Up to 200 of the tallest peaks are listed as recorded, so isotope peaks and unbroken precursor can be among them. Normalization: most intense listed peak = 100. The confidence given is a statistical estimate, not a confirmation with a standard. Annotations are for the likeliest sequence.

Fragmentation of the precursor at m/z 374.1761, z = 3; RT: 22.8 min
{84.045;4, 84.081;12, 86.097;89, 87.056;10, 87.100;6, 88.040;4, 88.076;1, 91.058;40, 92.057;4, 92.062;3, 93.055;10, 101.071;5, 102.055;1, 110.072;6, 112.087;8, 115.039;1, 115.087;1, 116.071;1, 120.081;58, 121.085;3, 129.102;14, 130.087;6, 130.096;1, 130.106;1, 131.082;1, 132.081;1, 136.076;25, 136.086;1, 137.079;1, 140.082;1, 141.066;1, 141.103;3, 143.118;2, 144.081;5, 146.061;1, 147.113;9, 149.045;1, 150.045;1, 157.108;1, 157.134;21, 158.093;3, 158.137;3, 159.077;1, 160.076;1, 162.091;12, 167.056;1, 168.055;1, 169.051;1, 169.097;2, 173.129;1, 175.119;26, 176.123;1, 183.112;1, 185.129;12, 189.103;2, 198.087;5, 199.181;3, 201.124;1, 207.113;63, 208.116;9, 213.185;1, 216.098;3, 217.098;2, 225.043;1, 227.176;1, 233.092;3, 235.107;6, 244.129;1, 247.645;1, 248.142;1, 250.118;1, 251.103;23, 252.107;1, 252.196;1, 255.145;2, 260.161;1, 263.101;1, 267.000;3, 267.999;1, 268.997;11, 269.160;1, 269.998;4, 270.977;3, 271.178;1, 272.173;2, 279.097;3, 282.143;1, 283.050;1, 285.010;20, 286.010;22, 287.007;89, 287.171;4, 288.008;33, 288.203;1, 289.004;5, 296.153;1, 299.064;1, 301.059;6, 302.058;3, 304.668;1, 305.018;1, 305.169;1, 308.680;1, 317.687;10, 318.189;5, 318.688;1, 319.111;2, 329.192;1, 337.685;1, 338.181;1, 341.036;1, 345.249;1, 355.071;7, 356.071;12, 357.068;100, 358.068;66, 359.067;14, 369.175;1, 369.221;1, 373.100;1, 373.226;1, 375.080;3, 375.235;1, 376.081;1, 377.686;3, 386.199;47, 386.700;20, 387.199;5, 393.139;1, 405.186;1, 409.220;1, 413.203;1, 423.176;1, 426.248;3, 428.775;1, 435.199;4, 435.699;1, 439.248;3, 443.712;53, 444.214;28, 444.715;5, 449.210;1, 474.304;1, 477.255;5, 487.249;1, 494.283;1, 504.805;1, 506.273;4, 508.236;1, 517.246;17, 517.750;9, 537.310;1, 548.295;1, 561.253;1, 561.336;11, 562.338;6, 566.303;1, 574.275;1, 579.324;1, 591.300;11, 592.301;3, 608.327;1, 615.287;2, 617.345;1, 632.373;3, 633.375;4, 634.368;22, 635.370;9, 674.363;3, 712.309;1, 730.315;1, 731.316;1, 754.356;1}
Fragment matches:
87.056 → Imm-N
88.040 → Imm-D
112.087 → Imm-R-NH3
120.081 → Imm-F
121.085 → Imm-F M+1
136.076 → Imm-Y
137.079 → Imm-Y M+1
157.108 → y1-H2O
158.093 → y1-NH3
175.119 → y1
176.123 → y1 M+1
207.113 → a2
208.116 → a2 M+1
217.098 → b2-H2O
235.107 → b2
247.645 → y3++
296.153 → y4-NH3++
304.668 → y4++
305.169 → y4++ M+1
377.686 → y5-NH3++
386.199 → y5++
386.700 → y5++ M+1
387.199 → y5++ M+2
393.139 → int(DYN)
435.199 → y6-NH3++
435.699 → y6-NH3++ M+1
443.712 → y6++
444.214 → y6++ M+1
444.715 → y6++ M+2
477.255 → y3-NH3
494.283 → y3
508.236 → y7-H2O++
517.246 → y7++
517.750 → y7++ M+1
591.300 → y4-NH3
592.301 → y4-NH3 M+1
608.327 → y4
754.356 → y5-NH3
Rank 1: SFDYNYRR
Est. probability: 99%
Elemental formula: C50H69N15O15
Precursor mass error: -2.9 ppm
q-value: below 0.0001
From protein: Serine/arginine-rich splicing factor 10 (SRSF10, O75494)
Residues: 133-140
Taxon: Homo sapiens
Observed mass: 1119.506 Da
Stretches of unproven order: Y6-R7

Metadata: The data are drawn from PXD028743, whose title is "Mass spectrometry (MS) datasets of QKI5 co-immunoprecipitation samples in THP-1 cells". The sample is from Homo sapiens. Sample conditions: strain: THP-1; material: nuclear lysate; treatment: anti-QKI5 immunoprecipitation. Digestion: trypsin. Mass spectrometer Q Exactive, fragmentation HCD.